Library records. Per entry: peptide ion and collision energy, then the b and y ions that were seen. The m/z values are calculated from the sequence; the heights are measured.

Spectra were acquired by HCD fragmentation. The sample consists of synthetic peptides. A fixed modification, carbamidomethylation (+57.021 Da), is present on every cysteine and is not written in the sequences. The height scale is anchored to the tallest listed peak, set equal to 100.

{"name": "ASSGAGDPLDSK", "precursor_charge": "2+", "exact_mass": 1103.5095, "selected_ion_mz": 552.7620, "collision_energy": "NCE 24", "productMz": [147.113, 159.076, 234.145, 246.108, 303.130, 349.172, 374.167, 401.701, 430.211, 431.188, 462.256, 473.727, 517.243, 546.215, 559.309, 674.336, 731.357, 756.352, 802.394, 859.416, 871.379, 946.448, 958.411, 1033.480], "I": [3, 31, 28, 1, 11, 9, 20, 8, 6, 2, 1, 70, 28, 13, 76, 16, 100, 3, 35, 65, 11, 64, 1, 6], "label": ["y1", "b2", "y2", "b3", "b4", "y3", "b5", "y8 2+", "y9 2+", "b6", "y4", "y10 2+", "y11 2+", "b7", "y5", "y6", "y7", "b9", "y8", "y9", "b10", "y10", "b11", "y11"]}

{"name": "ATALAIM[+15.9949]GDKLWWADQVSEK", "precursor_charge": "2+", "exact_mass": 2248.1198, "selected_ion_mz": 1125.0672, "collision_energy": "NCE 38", "productMz": [147.113, 173.092, 244.129, 276.155, 357.213, 363.187, 428.250, 462.256, 541.334, 590.314, 705.341, 776.378, 962.458, 1148.537, 1261.621, 1389.716], "I": [56, 13, 31, 13, 73, 100, 62, 40, 11, 29, 38, 56, 44, 27, 11, 11], "label": ["y1", "b2", "b3", "y2", "b4", "y3", "b5", "y4", "b6", "y5", "y6", "y7", "y8", "y9", "y10", "y11"]}

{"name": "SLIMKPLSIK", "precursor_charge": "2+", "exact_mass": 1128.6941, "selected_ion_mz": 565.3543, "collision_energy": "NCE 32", "productMz": [147.113, 201.123, 260.197, 314.207, 343.234, 347.229, 408.754, 445.248, 460.313, 465.296, 521.838, 557.366, 573.343, 670.396, 685.461, 783.480, 816.501, 870.512, 929.585, 983.596], "I": [32, 88, 9, 46, 5, 11, 9, 5, 3, 73, 14, 92, 2, 12, 50, 9, 100, 8, 59, 4], "label": ["y1", "b2", "y2", "b3", "y6 2+", "y3", "y7 2+", "b4", "y4", "y8 2+", "y9 2+", "y5", "b5", "b6", "y6", "b7", "y7", "b8", "y8", "b9"]}

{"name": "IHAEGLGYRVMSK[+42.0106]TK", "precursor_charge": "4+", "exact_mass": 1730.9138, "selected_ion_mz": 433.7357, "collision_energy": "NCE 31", "productMz": [147.113, 248.160, 251.150, 322.187, 418.266, 446.258, 451.230, 499.264, 505.298, 508.251, 527.789, 548.799, 556.300, 621.336, 636.339, 641.353, 735.407], "I": [9, 9, 20, 6, 2, 3, 2, 2, 10, 32, 13, 1, 100, 2, 4, 2, 3], "label": ["y1", "y2", "b2", "b3", "y3", "y7 2+", "b4", "b9 2+", "y4", "b5", "y8 2+", "b10 2+", "y9 2+", "b6", "y5", "y11 2+", "y6"]}